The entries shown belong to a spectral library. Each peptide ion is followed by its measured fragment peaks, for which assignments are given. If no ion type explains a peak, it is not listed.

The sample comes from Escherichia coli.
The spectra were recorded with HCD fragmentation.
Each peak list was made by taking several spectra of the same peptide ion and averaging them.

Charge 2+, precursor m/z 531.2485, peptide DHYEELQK
• 101.072; 18% "Imm-Q"
• 110.072; 20% "Imm-H"
• 129.102; 39% "y1-H2O"
• 130.087; 22% "y1-NH3"
• 147.113; 28% "y1"
• 225.098; 25% "a2"
• 235.083; 10% "b2-H2O"
• 253.093; 100% "b2"
• 257.161; 12% "y2-H2O"
• 258.145; 21% "y2-NH3"
• 275.171; 11% "y2"
• 388.257; 8% "y3"
• 416.157; 23% "b3"
• 422.156; 15% "internal-YEE"
• 473.736; 18% "y7 2+"
• 517.298; 7% "y4"
• 522.245; 12% "p-H2O 2+"
• 535.244; 7% "internal-YEEL"
• 545.198; 11% "b4"
• 646.341; 15% "y5"
• 656.229; 10% "b5-H2O"
• 674.241; 41% "b5"
• 787.326; 18% "b6"
• 792.378; 7% "y6-NH3"
• 809.403; 42% "y6"
Assignment confidence: 0.99

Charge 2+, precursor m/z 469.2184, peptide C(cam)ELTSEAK
• 129.103; 85% "y1-H2O"
• 130.087; 44% "y1-NH3"
• 133.044; 56% "a1"
• 147.113; 63% "y1"
• 200.140; 13% "y2-H2O"
• 201.124; 27% "y2-NH3"
• 215.140; 11% "internal-LT"
• 218.151; 85% "y2"
• 262.086; 93% "a2"
• 272.071; 11% "b2-H2O"
• 290.082; 74% "b2"
• 329.183; 14% "y3-H2O"
• 403.166; 16% "b3"
• 434.226; 41% "y4"
• 460.215; 10% "p-H2O 2+"
• 535.274; 76% "y5"
• 648.358; 100% "y6"
• 759.391; 16% "y7-H2O"
• 777.402; 26% "y7"
Assignment confidence: 0.99

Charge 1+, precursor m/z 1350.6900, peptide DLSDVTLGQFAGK
• 129.102; 9% "y1-H2O"
• 186.088; 7% "internal-GQ"
• 204.134; 16% "y2"
• 215.139; 6% "internal-TL"
• 229.118; 15% "b2"
• 275.171; 20% "y3"
• 299.172; 6% "internal-LGQ"
• 333.156; 10% "internal-GQF"
• 400.220; 6% "internal-TLGQ"
• 422.240; 46% "y4"
• 431.177; 30% "b4"
• 502.252; 12% "a5"
• 530.245; 23% "b5"
• 550.299; 20% "y5"
• 590.298; 6% "y6-NH3"
• 607.319; 100% "y6"
• 613.281; 30% "b6-H2O"
• 631.293; 30% "b6"
• 720.403; 44% "y7"
• 726.366; 25% "b7-H2O"
• 744.376; 15% "b7"
• 783.390; 7% "b8-H2O"
• 801.399; 11% "b8"
• 821.450; 45% "y8"
• 911.447; 7% "b9-H2O"
• 920.518; 20% "y9"
• 929.460; 8% "b9"
• 1058.517; 7% "b10-H2O"
• 1076.525; 12% "b10"
• 1122.578; 7% "y11"
• 1235.659; 6% "y12"
• 1332.681; 12% "p-H2O"
• 1333.667; 13% "p-NH3"
Assignment confidence: 0.99